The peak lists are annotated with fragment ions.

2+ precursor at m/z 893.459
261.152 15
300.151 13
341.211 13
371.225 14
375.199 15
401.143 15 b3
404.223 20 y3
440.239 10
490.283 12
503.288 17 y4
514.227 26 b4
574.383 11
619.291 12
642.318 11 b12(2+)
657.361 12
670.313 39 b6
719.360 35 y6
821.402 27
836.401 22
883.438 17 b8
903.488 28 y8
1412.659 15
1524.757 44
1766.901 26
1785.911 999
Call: C[Pyro-carbamidomethyl]KELGVNVALSEVWAK [40%]

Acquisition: Digestion protease: trypsin.